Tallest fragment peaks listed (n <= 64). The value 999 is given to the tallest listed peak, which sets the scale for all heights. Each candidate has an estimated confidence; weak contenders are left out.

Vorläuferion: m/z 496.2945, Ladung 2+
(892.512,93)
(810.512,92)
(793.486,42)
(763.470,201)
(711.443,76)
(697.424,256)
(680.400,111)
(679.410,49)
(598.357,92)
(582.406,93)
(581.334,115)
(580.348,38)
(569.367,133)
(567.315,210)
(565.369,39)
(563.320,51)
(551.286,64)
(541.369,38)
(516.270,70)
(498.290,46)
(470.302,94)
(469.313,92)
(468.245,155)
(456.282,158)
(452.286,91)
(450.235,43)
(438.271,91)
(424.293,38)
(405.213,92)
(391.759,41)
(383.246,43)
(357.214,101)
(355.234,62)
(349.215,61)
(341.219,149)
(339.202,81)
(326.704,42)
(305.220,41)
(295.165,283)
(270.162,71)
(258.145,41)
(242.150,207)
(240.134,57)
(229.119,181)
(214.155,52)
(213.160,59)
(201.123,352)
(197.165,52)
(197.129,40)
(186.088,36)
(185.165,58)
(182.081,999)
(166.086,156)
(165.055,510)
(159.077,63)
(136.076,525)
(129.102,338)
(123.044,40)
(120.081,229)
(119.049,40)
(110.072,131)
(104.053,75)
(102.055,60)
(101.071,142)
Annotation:
mz,ion
182.081,y1
295.165,y2
763.470,y6
892.512,y7
229.119,b2
357.214,b3
456.282,b4
569.367,b5
697.424,b6
349.215,b6^2
810.512,b7
405.213,y3-H2O
339.202,b3-H2O
438.271,b4-H2O
679.410,b6-H2O
680.400,b6-NH3
793.486,b7-NH3
201.123,a2
541.369,a5
185.165,int VL-CO
213.160,int VL
214.155,int LQ-CO
240.134,int EK-H2O
242.150,int LQ
258.145,int EK
341.219,int VLQ
355.234,int LQL
469.313,int KVLQ
101.071,Imm-Q
102.055,Imm-E
136.076,Imm-Y
Proposed peptide: VEKVLQLY
Match probability: 99%
Modifications: none
Calculated mass: 990.5750 Da
Precursor mass error: -0.5 ppm
Matched intensity: 60%
Backbone bonds with an ion: 7 of 7
Organism: Homo sapiens
Residues the ladder does not order: none

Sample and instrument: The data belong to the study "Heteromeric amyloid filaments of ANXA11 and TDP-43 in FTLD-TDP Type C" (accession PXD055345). Organism of origin: Homo sapiens. The sample: material: prefrontal cortex, sarkosyl-insoluble filament extract; clinical group: FTLD-TDP type C; extract: sarkosyl-insoluble, chymotrypsin digest; fraction: 3. The proteins underwent chymotrypsin digestion. Spectra were acquired by HCD fragmentation; the instrument was Q Exactive Plus.